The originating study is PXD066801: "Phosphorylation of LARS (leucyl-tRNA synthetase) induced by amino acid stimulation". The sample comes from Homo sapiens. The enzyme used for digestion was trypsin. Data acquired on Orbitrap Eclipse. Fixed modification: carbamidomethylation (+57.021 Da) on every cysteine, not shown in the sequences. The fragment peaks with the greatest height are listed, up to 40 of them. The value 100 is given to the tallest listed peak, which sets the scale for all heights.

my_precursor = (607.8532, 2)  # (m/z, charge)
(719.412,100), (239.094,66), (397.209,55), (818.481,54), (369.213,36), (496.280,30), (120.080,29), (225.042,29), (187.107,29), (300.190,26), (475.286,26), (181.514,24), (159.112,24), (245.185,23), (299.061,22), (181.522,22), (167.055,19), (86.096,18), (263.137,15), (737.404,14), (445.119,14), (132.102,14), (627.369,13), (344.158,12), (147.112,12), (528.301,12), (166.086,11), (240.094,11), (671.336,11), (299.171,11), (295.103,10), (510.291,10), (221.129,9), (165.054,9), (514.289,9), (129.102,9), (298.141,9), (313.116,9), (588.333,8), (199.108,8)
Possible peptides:
1) SVLLDVSAGQLL (0.99)
Chemical formula: C54H95N13O18
Bond coverage: 6 of 11
Protein: Putative phospholipase B-like 2 (PLBD2, Q8NHP8)
Organism: Homo sapiens
Specificity: one end was not made by the enzyme
Order not shown by the fragments: S1-V2, L4-D5, S7-Q10
Ion assignments:
86.096 → immonium L/I
132.102 → y(1)+
159.112 → a(2)+
187.107 → b(2)+
245.185 → y(2)+
299.171 → GQL internal
300.190 → b(3)+
344.158 → SAGQ internal
510.291 → b(5)-H2O+
528.301 → b(5)+
588.333 → y(6)+
627.369 → b(6)+